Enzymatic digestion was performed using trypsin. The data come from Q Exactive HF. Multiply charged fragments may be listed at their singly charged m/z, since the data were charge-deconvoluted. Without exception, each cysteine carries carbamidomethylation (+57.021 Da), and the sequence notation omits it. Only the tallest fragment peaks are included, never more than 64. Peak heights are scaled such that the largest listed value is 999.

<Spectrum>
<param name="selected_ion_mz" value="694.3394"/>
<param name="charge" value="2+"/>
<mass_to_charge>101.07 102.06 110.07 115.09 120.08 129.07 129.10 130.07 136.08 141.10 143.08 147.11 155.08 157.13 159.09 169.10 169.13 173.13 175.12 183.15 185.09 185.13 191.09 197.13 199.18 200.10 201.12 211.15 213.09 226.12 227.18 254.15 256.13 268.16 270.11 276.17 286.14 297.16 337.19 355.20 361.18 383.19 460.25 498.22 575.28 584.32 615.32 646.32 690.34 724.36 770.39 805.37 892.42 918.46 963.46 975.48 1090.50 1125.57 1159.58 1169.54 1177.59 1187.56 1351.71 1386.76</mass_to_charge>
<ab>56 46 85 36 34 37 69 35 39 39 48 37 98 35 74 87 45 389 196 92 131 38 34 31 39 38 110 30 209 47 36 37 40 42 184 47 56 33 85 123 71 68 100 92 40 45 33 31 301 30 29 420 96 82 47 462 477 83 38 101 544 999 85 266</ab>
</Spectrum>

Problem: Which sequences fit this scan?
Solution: SLPDGLDTEVGER
Assignment confidence: 0.99
Other candidates: none

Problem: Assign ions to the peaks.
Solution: y1 = 175.12; y3 = 361.18; y4 = 460.25; y6 = 690.34; y7 = 805.37; y8 = 918.46; y9 = 975.48; y10 = 1090.50; y11 = 1187.56; b2 = 201.12; y11-H2O = 1169.54; a2 = 173.13; int. LP-CO = 183.15; int. PD-CO = 185.09; int. LP = 211.15; int. PD = 213.09; int. PDG = 270.11; int. LPDG = 383.19; int. PDGLD = 498.22; immonium E = 102.06